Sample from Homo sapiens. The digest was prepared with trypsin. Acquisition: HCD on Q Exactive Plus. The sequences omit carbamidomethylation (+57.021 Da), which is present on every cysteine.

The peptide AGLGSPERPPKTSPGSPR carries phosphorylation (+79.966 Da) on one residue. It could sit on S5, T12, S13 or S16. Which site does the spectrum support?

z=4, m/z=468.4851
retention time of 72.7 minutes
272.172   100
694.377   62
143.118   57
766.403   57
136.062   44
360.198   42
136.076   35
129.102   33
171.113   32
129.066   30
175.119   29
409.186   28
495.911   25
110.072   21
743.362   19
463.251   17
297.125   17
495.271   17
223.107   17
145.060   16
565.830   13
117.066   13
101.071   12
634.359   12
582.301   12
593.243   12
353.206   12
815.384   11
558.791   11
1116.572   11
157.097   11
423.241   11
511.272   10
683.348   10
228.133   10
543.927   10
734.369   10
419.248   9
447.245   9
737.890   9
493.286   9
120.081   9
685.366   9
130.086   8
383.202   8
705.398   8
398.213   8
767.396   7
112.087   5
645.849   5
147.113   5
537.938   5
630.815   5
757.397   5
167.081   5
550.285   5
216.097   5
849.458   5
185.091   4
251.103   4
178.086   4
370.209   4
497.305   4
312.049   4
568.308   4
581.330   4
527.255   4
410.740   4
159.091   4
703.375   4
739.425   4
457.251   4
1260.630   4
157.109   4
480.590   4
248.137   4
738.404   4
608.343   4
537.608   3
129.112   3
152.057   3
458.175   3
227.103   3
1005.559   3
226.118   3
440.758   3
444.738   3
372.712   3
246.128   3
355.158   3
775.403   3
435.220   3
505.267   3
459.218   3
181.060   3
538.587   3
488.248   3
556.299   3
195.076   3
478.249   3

The residue carrying it is S16: AGLGSPERPPKTSPGS[Phospho]PR. y5++ at 297.125, b15+++ at 478.249 and y5 at 593.243: consistent with S16, not with S13. Ion evidence (y5++ at 297.125, b15+++ at 478.249 and y5 at 593.243) fits S16, not T12. Take y5++ at 297.125, y13+++ at 495.911 and y13++ at 743.362: this evidence fits S16 and not S5.

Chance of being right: 99%
Explained peaks:
| m/z | ion |
|---|---|
| 101.071 | a2 |
| 112.087 | immonium R-NH3 |
| 129.066 | b2 |
| 129.112 | immonium R |
| 157.109 | y1-H2O |
| 175.119 | y1 |
| 228.133 | internal GLG |
| 248.137 | y5-H3PO4++ |
| 272.172 | y2 |
| 297.125 | y5++ |
| 383.202 | internal PER |
| 398.213 | y4-H3PO4 |
| 478.249 | b15+++ |
| 495.271 | y5-H3PO4 |
| 495.911 | y13+++ |
| 543.927 | y15+++ |
| 568.308 | internal PKTSPG |
| 581.330 | y11-H3PO4++ |
| 582.301 | y6-H3PO4 |
| 593.243 | y5 |
| 608.343 | internal PPKTSP |
| 645.849 | y12-H3PO4++ |
| 683.348 | y7-H3PO4 |
| 694.377 | y13-H3PO4++ |
| 705.398 | internal PERPPK |
| 737.890 | y14-H3PO4++ |
| 743.362 | y13++ |
| 766.403 | y15-H3PO4++ |
| 815.384 | y15++ |